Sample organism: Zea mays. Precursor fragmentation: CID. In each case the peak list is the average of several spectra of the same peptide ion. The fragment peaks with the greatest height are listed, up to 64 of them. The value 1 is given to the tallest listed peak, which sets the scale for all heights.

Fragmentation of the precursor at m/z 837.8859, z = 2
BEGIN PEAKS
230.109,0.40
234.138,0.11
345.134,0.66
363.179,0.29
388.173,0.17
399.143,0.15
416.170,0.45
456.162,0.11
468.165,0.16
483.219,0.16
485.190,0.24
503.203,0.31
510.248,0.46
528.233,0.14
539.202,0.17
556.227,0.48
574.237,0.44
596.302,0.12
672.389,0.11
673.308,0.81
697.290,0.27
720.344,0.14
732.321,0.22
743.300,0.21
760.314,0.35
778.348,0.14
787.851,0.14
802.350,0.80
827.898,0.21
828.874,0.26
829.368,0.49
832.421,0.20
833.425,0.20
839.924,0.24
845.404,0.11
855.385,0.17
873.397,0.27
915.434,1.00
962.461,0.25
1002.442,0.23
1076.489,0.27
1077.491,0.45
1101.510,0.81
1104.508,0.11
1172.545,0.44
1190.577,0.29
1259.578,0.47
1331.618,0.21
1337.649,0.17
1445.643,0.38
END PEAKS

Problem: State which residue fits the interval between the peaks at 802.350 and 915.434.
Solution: They sit 113.084 apart, and that matches leucine or isoleucine (L/I) (residue mass 113.084).

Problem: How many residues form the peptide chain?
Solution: It contains 14 residues.

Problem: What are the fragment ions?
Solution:
363.179	y3 +ESK
510.248	y4 +F
673.308	y5 +Y
802.350	y6 +E
915.434	y7 +L
1101.510	y8 +W
1172.545	y9 +A
1259.578	y10 +S
1445.643	y12 +DA
230.109	b2 +TQ
345.134	b3 +D
416.170	b4 +A
503.203	b5 +S
574.237	b6 +A
760.314	b7 +W
873.397	b8 +L
1002.442	b9 +E
778.348	y13-H2O(2+)
399.143	b4-NH3
485.190	b5-H2O
556.227	b6-H2O
855.385	b8-H2O
388.173	a4
732.321	a7
845.404	a8
828.874	precursor-H2O(2+)
829.368	precursor-NH3(2+)

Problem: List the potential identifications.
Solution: TQDASAWLEYFESK
Confidence: very strong

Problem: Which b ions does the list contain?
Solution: b2, b3, b4, b5, b6, b7, b8 and b9.

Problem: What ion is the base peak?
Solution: The peak at m/z 915.434 comes from y7, that is, the last 7 residues (LEYFESK), charge 1+.

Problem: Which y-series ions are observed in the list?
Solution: y3, y4, y5, y6, y7, y8, y9, y10 and y12.